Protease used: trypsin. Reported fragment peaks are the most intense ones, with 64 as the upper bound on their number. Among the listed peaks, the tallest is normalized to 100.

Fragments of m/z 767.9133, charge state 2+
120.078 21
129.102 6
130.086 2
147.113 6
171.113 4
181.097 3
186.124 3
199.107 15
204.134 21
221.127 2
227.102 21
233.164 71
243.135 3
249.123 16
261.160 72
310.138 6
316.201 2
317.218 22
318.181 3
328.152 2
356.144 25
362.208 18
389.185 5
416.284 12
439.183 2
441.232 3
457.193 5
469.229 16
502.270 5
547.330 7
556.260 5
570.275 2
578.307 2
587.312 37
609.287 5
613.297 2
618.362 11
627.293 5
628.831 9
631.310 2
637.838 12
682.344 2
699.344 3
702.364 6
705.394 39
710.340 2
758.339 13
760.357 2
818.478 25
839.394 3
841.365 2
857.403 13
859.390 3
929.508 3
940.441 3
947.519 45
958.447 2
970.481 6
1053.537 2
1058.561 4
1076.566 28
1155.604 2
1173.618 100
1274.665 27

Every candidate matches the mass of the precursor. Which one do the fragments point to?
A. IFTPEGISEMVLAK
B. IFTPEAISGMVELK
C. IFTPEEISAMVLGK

Which one? C, IFTPEEISAMVLGK.

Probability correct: 0.99
Annotation: 147.11 (y1 +K) | 204.13 (y2 +G) | 317.22 (y3 +L) | 416.28 (y4 +V) | 547.33 (y5 +M) | 618.36 (y6 +A) | 705.39 (y7 +S) | 818.48 (y8 +I) | 947.52 (y9 +E) | 1076.57 (y10 +E) | 1173.62 (y11 +P) | 587.31 (y11++) | 1274.67 (y12 +T) | 637.84 (y12++) | 261.16 (b2 +IF) | 362.21 (b3 +T) | 129.10 (y1-H2O) | 130.09 (y1-NH3) | 186.12 (y2-H2O) | 929.51 (y9-H2O) | 1058.56 (y10-H2O) | 1155.60 (y11-H2O) | 578.31 (y11-H2O++) | 628.83 (y12-H2O++) | 702.36 (y13-H2O++) | 970.48 (b9-H2O) | 233.16 (a2) | 171.11 (int. LG) | 181.10 (int. TP-H2O) | 199.11 (int. TP) | 221.13 (int. FT-CO) | 227.10 (int. PE) | 243.14 (int. EI) | 249.12 (int. FT) | 310.14 (int. TPE-H2O) | 328.15 (int. TPE) | 356.14 (int. PEE) | 389.19 (int. SAMV) | 457.19 (int. TPEE) | 469.23 (int. PEEI) | 556.26 (int. PEEIS) | 627.29 (int. PEEISA)